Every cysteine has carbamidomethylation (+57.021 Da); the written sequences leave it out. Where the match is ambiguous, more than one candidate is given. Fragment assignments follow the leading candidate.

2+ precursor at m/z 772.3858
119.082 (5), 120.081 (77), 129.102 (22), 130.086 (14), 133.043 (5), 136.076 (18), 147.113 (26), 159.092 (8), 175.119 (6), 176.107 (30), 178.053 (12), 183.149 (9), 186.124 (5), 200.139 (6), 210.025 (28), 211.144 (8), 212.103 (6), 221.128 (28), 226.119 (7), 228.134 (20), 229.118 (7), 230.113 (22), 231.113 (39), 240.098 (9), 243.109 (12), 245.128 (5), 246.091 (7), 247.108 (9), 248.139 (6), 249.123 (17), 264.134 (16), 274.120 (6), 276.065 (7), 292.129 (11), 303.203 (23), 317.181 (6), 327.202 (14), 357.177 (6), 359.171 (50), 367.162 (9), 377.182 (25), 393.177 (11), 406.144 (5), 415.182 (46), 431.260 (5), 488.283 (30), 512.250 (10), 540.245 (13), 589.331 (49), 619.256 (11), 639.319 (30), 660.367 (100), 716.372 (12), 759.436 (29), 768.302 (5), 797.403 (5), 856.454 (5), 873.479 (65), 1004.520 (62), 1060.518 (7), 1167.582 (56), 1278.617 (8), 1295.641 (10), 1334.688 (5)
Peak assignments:
immonium F 120.081
y1-H2O 129.102
y1-NH3 130.086
immonium Y 136.076
y1 147.113
int TQ-H2O 212.103
a2 221.128
int TQ 230.113
b2-H2O 231.113
int GQG 243.109
int MN 246.091
b2 249.123
int QY-CO 264.134
int QY 292.129
y3 303.203
b3-H2O 359.171
b3 377.182
int TQY 393.177
y4 431.260
y5 488.283
a4 512.250
b4 540.245
y6 589.331
y12-H2O(2+) 639.319
y7 660.367
y8 759.436
b6-NH3 768.302
y9-NH3 856.454
y9 873.479
y10 1004.520
y11 1167.582
y12-NH3 1278.617
y12 1295.641
Match: FTQYMNVATGQGVK
Confidence in the match: very high
Lower-ranked matches: none close
Chemical formula: C68H106N18O21S | Bond coverage: 11 of 13 | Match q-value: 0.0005 | Protein: Uncharacterized protein (PLOB_00044627, A0ABN8PKS5) | Neutral mass: 1542.757 Da | Residues the ladder does not order: F1-T2, G12-V13

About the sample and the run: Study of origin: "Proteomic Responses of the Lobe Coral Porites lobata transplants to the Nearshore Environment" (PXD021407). The material is from Porites lobata. For digestion, trypsin was used. The measurements used Q Exactive as the mass spectrometer and HCD for fragmentation.